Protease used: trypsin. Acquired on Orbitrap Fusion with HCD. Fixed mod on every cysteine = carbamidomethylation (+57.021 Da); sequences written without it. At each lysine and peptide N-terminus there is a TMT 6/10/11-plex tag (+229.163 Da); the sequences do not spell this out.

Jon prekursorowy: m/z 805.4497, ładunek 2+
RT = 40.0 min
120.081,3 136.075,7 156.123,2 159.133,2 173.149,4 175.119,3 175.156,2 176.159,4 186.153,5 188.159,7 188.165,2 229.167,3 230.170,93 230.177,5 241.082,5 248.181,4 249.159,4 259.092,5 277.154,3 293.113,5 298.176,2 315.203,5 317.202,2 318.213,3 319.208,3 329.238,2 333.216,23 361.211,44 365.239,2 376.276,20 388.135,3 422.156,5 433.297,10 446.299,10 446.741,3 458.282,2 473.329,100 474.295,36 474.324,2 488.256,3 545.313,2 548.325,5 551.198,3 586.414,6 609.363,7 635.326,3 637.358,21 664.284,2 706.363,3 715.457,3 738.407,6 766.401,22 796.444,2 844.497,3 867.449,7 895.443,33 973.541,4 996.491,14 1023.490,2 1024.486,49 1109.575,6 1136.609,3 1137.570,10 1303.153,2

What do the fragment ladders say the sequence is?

Charge 2+ and m/z 805.4497 put the neutral mass of the precursor at 1608.885 Da.

y ladder from the C-terminus, baseline water + proton = 19.018:
y1 376.276: +357.258 = K(+229.16)
y2 473.329: +97.053 = P
y3 586.414: +113.085 = L/I
y4 715.457: +129.043 = E
y5 844.497: +129.040 = E
y6 973.541: +129.044 = E
y7 1136.609: +163.068 = Y
Gap from the last y ion to MH+: 473.28 = a gap that could be F + P, or L/I + M, after taking off the terminal +229.16

Starting from a proton (1.007), the b series reads from the N-terminus:
b1 361.211: +360.204 = M with the terminal +229.16
b2 474.295: +113.084 = L/I
b3 637.358: +163.063 = Y
b4 766.401: +129.043 = E
b5 895.443: +129.042 = E
b6 1024.486: +129.043 = E
b7 1137.570: +113.084 = L/I
What remains between the final b ion and the whole peptide (MH+, less water)? 454.31 = a gap that could be K(+229.16) + P

This spectrum was matched to MLYEEEIPK, which has a computed mass of 1608.884 Da. The mass differences alone cannot distinguish L from I.

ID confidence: high, 99%
Peak assignments:
136.075  immonium Y
230.170  cleaved tag
241.082  EE-H2O internal
249.159  LY-CO internal
259.092  EE internal
277.154  LY internal
293.113  YE internal
333.216  a1+
361.211  b1+
376.276  y1+
388.135  EEE internal
422.156  YEE internal
446.299  a2+
473.329  y2+
474.295  b2+
551.198  YEEE internal
586.414  y3+
609.363  a3+
637.358  b3+
715.457  y4+
738.407  a4+
766.401  b4+
796.444  p-H2O++
844.497  y5+
867.449  a5+
895.443  b5+
973.541  y6+
996.491  a6+
1024.486  b6+
1109.575  a7+
1136.609  y7+
1137.570  b7+